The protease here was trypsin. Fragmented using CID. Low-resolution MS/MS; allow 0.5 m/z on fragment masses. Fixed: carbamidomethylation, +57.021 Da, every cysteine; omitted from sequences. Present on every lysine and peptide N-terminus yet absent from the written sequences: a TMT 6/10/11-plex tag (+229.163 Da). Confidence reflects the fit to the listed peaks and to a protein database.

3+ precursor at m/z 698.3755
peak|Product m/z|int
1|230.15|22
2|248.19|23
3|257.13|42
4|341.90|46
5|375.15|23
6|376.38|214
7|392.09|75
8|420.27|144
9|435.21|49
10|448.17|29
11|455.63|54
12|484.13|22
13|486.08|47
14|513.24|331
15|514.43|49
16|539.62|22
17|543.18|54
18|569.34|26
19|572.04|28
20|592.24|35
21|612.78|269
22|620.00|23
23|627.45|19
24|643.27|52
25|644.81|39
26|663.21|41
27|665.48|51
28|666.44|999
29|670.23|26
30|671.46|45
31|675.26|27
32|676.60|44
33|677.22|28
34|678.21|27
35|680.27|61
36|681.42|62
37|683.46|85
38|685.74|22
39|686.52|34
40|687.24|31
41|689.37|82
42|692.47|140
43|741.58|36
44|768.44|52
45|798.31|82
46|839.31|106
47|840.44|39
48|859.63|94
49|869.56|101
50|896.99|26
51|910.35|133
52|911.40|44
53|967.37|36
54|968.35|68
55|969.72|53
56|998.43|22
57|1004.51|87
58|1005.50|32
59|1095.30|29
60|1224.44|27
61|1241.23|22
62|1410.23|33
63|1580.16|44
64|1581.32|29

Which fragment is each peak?
513.24 is y2 +HK, 257.13 is y2++, 683.46 is y4 +AV, 798.31 is y5 +D, 869.56 is y6 +A, 435.21 is y6++, 998.43 is y7 +E, 592.24 is y9++ +GQ, 896.99 is y16++, 486.08 is b3 +AGQ, 543.18 is b4 +G, 768.44 is b6 +PQ, 839.31 is b7 +A, 420.27 is b7++, 910.35 is b8 +A, 967.37 is b9 +G, 1224.44 is b11 +QE, 612.78 is b11++, 741.58 is b14++ +ADA, 665.48 is y4-H2O, 666.44 is y4-NH3, 376.38 is y1 or y8+++, 859.63 is b16++ or y15-H2O++, 692.47 is prec-H2O+++, 514.43 is y2 iso1, 840.44 is b7 iso1, 911.40 is b8 iso1

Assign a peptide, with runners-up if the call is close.
AGQGPQAAGQEADAVHK
Assignment confidence: 0.99

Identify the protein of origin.
Nephrocystin-4 (Nphp4, P59240, Mus musculus), residues 896 to 912.

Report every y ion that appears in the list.
y2, y4, y5, y6, y7, y9 and y16.

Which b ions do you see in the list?
b3, b4, b6, b7, b8, b9, b11 and b14.

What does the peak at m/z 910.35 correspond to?
m/z 910.35, ion b8, the first 8 residues (AGQGPQAA), charge 1+.